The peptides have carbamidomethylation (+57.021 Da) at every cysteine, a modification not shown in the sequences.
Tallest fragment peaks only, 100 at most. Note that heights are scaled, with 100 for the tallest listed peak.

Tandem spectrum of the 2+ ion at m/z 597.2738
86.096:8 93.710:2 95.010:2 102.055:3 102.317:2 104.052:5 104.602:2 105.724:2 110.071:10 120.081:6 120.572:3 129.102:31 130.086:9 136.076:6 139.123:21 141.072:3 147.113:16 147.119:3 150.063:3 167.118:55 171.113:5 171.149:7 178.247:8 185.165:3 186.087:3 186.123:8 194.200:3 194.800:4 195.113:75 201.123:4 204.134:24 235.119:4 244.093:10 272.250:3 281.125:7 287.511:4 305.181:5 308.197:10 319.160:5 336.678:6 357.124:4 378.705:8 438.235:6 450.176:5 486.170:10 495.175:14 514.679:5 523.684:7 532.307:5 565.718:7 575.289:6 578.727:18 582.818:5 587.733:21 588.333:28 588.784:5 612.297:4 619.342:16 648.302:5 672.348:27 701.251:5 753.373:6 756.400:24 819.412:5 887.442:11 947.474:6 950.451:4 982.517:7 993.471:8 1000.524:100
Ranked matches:
1. ENMFPHYQK	confident
Mods: none
Molecular formula: C54H76N14O15S
Precursor error: -0.4 ppm
Share of listed intensity explained: 20%
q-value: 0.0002
Measured neutral mass: 1192.533 Da
Identified fragments: y1 = 147.113, y3 = 438.235, y4 = 575.289, y5 = 672.348, y5++ = 336.678, y6 = 819.412, y7 = 950.451, b2 = 244.093, y1-H2O = 129.102, y1-NH3 = 130.086, b3-H2O = 357.124, a1 = 102.055, M immonium = 104.052, H immonium = 110.071, F immonium = 120.081, Y immonium = 136.076

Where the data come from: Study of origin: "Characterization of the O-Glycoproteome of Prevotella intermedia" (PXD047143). Sample origin: Prevotella intermedia ATCC 25611 = DSM 20706. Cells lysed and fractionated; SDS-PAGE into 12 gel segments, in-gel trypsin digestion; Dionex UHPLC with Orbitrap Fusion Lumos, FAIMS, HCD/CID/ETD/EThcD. Conditions of this sample: strain: ATCC 25611. The proteins were cleaved with trypsin. Mass spectrometer: Orbitrap Fusion Lumos.